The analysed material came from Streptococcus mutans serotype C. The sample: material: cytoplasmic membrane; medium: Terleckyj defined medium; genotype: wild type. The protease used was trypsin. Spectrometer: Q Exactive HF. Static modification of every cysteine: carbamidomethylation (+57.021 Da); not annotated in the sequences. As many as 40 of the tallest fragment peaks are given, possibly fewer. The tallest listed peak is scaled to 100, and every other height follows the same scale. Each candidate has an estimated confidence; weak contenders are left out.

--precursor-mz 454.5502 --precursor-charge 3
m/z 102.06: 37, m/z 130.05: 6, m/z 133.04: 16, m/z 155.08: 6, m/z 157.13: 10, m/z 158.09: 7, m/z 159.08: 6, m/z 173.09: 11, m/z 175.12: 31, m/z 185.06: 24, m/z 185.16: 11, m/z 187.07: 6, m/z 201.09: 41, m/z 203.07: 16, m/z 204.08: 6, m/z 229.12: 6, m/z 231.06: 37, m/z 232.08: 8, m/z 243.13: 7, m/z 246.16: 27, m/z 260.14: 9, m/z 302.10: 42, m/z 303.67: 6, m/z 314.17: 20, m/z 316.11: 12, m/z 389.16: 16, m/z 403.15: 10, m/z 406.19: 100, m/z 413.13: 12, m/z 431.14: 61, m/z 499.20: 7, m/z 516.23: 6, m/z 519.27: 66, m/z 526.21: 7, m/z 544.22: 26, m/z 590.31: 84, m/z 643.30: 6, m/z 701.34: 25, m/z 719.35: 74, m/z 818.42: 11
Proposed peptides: {"DDAELVEALCAR": "99%"}
Elemental formula: C55H92N16O22S
Mass error: -0.4 ppm
Cleavages seen: 10 of 11
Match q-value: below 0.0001
Protein: Aldehyde-alcohol dehydrogenase (adhE, A0AAX1K2M4)
Residues: 817-828
Observed mass: 1360.629 Da
Residues whose order the peaks leave open: none
Annotation: 102.06 immonium E, 133.04 immonium C(cam), 158.09 y1-NH3, 159.08 internal DA-CO, 173.09 internal AE-CO, 175.12 y1, 187.07 internal DA, 201.09 internal AE, 203.07 a2, 204.08 internal CA-CO, 231.06 b2, 232.08 internal CA, 243.13 internal EL, 246.16 y2, 260.14 y4²⁺, 302.10 b3, 314.17 internal AEL, 316.11 internal DAE, 389.16 y3-NH3, 403.15 a4, 406.19 y3, 413.13 b4-H2O, 431.14 b4, 516.23 a5, 519.27 y4, 526.21 b5-H2O, 544.22 b5, 590.31 y5, 643.30 b6, 701.34 y6-H2O, 719.35 y6, 818.42 y7